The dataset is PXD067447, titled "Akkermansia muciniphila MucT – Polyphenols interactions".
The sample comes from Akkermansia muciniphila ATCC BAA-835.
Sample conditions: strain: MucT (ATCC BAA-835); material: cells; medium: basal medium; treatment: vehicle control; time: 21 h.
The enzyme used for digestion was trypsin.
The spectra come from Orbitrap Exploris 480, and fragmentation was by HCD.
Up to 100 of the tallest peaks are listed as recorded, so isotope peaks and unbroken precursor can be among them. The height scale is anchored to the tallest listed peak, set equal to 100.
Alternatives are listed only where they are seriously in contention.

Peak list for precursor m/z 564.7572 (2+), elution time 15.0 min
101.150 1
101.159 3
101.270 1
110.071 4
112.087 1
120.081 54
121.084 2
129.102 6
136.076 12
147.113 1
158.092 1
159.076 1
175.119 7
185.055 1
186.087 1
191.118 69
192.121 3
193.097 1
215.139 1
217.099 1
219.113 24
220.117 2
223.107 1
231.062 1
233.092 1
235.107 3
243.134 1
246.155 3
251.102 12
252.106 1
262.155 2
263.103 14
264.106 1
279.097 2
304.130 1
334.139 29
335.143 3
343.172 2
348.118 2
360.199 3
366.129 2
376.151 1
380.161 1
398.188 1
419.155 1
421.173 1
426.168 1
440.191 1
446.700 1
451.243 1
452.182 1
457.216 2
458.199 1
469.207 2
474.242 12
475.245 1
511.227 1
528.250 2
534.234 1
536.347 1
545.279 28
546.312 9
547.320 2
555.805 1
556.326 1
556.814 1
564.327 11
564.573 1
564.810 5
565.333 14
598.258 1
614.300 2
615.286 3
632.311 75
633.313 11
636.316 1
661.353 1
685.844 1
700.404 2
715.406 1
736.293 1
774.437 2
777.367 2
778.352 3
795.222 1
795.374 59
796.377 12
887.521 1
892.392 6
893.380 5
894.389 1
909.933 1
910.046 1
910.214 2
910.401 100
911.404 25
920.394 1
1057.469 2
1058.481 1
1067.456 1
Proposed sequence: AFDYSANNAR, 0.99
PTMs: none | Elemental formula: C48H69N15O17 | Calculated monoisotopic mass: 1127.4996 Da | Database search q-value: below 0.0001 | From protein: Uncharacterized protein (Amuc_1169, B2URA9) | Precursor neutral mass: 1127.500 Da
Ions assigned: 910.40 y8, 632.31 y6, 191.12 a2, 795.37 y7, 120.08 imm. F, 334.14 b3, 545.28 y5, 911.40 y8 13C, 219.11 b2, 263.10 int. FD, 474.24 y4, 136.08 imm. Y, 251.10 int. YS, 796.38 y7 13C, 633.31 y6 13C, 175.12 y1, 892.39 y8-H2O, 893.38 y8-NH3, 360.20 y3, 615.29 y6-NH3, 192.12 a2 13C, 246.16 y2, 335.14 b3 13C, 778.35 y7-NH3, 235.11 int. FD-CO, 279.10 int. DY, 348.12 int. DYS-H2O, 457.22 y4-NH3, 1057.47 y9, 777.37 y7-H2O, 121.08 imm. F 13C, 614.30 y6-H2O, 343.17 y3-NH3, 528.25 y5-NH3, 220.12 b2 13C, 366.13 int. DYS, 398.19 y7(2+), 233.09 int. YS-H2O, 475.25 y4 13C, 158.09 y1-NH3, 264.11 int. FD 13C, 894.39 y8-NH3 13C, 426.17 int. FDY, 446.70 y8-H2O(2+), 159.08 int. SA, 223.11 int. YS-CO, 252.11 int. YS 13C, 1058.48 y9 13C, 112.09 imm. R-NH3, 186.09 int. AN